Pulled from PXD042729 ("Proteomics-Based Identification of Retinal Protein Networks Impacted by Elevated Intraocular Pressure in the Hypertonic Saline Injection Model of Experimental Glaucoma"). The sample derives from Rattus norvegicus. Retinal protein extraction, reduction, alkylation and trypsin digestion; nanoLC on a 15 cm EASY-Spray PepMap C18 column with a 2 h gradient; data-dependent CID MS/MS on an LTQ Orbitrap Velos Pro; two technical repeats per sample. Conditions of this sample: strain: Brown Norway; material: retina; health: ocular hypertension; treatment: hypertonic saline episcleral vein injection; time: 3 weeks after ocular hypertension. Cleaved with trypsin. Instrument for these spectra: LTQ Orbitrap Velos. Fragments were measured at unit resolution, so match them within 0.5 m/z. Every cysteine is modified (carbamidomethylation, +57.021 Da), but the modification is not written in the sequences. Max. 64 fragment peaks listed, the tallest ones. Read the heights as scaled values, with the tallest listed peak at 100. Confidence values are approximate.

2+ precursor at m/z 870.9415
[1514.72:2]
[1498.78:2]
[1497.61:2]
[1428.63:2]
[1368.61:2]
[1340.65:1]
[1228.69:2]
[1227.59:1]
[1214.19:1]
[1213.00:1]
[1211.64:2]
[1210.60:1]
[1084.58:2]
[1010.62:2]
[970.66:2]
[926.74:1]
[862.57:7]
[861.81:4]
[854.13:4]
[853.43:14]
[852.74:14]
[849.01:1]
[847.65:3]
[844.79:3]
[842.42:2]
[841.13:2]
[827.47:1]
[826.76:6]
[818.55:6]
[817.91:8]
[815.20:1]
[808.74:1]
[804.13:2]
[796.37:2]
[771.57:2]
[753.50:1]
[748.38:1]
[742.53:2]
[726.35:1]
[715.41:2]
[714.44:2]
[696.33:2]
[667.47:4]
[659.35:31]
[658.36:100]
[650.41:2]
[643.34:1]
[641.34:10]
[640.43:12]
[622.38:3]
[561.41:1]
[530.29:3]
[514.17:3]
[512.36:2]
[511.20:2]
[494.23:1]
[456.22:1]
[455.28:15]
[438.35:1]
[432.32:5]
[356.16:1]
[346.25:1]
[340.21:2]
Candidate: QALSEEIKKAEGTEHA
Confidence in the match: secure
PTMs: none
Calculated monoisotopic mass: 1739.8690 Da
Error: -0.3 ppm
Intensity explained: 51%
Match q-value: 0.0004
Source protein: Guanylate kinase (Guk1, A6HEY0)
Order not shown by the fragments: Q1-E6, I7-K8, A10-E11, G12-E14, H15-A16
Labelled peaks: {"y5": 514.17, "y7": 714.44, "y8": 842.42, "b6": 658.36, "b14": 1514.72, "b6-H2O": 640.43, "b14-NH3": 1497.61, "b15-NH3++ or b15-H2O++": 817.91, "b6 iso1": 659.35, "b14-NH3 iso1": 1498.78}